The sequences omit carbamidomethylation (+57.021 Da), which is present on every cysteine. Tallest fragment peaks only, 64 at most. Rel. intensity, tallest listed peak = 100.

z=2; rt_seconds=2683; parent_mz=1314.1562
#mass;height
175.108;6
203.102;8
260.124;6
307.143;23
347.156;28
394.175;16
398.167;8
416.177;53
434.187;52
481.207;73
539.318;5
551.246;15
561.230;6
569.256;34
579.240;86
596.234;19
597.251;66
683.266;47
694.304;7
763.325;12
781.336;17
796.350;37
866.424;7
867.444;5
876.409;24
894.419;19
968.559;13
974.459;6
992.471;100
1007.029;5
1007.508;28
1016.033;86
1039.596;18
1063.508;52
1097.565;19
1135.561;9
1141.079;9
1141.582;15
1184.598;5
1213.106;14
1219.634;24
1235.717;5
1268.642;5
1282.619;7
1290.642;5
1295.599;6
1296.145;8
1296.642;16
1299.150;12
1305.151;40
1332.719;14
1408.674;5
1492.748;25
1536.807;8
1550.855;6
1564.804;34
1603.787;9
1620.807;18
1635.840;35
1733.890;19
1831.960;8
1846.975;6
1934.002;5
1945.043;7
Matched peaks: none
Assignment: unassigned
Observed mass: 2626.298 Da

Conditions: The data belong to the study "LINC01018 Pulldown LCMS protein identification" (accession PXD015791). organism=Homo sapiens. The study asks which proteins bind the human liver-enriched lncRNA LINC01018, which regulates fatty acid oxidation genes in humanized mouse livers. Biotin-labelled LINC01018 was used to pull down proteins from humanized mouse liver lysate, compared with a no-RNA bead control; one run per condition. Experimental condition: strain: humanized TK-NOG mouse; material: liver tissue lysate; treatment: LINC01018 RNA pull-down; extract: biotin-RNA pull-down eluate. Digest: trypsin. The spectra come from Orbitrap Fusion Lumos, and fragmentation was by HCD.